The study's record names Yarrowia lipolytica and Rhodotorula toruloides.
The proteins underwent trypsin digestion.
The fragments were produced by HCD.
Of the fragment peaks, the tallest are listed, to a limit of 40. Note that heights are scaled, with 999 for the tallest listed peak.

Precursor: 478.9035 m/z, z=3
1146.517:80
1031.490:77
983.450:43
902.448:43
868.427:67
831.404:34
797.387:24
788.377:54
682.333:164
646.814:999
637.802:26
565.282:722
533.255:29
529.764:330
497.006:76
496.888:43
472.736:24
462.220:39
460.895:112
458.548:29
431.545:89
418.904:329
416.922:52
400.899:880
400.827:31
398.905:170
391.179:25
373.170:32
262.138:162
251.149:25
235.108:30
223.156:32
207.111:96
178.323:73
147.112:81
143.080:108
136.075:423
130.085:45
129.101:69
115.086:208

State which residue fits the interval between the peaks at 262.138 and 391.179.
Here the gap is 129.041, a match for glutamate (E) with its residue mass of 129.043.

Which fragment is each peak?
ion	m/z
y1+ +K	147.112
y2+ +D	262.138
y3+ +E	391.179
y4+ +A	462.220
y5+ +A	533.255
y8+ +PSA	788.377
y9++ +R	472.736
y10++ +N	529.764
y11++ +A	565.282
y12++ +Y	646.814
y12+++	431.545
y13++ +A	682.333
b2+ +AA	143.080
b8+	831.404
b9+ +A	902.448
y1-H2O+	129.101
y1-NH3+	130.085
y3-H2O+	373.170
y12-H2O++	637.802
a2+	115.086
internal AY-CO	207.111
internal AY	235.108
imm(Y)	136.075

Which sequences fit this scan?
AAYANRPSAAAEDK
Chance of being right: 0.99